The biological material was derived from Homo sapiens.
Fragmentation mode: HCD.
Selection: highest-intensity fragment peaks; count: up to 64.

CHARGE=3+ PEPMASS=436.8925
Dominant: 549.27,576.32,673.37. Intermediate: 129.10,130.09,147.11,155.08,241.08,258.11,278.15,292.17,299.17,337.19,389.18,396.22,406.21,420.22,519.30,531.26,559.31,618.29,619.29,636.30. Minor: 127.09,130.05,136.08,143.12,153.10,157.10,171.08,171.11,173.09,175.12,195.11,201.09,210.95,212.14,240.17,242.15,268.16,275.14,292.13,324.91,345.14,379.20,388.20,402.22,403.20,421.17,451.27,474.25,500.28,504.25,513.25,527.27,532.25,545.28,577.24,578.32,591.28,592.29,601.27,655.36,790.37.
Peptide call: KYQESPGIQMK
Assignment confidence: firm
Molecular formula: C57H93N15O18S
Error: +1.0 ppm
Intensity explained: 81%
Backbone bonds with an ion: 9 of 10
Source protein: Probable ATP-dependent RNA helicase DDX20 (DDX20, Q9UHI6)
Organism: Homo sapiens
Precursor neutral mass: 1307.656 Da
Residues whose order the peaks leave open: K1-Y2
Fragment ions:
127.09	int. PG-CO
129.10	y1-H2O
130.09	y1-NH3
136.08	Imm-Y
143.12	int. GI-CO
147.11	y1
155.08	int. PG
171.11	int. GI
242.15	int. IQ
258.11	int. QE
268.16	int. PGI
275.14	b4^2
278.15	y2
292.13	int. YQ
292.17	b2
299.17	int. GIQ
337.19	y6^2
345.14	int. QES
388.20	y3-H2O
389.18	y3-NH3
396.22	int. PGIQ
402.22	b3-H2O
403.20	b3-NH3
406.21	y3
420.22	b3
421.17	int. YQE
519.30	y4
527.27	int. PGIQM
531.26	b4-H2O
549.27	b4
576.32	y5
618.29	b5-H2O
636.30	b5
673.37	y6
790.37	b7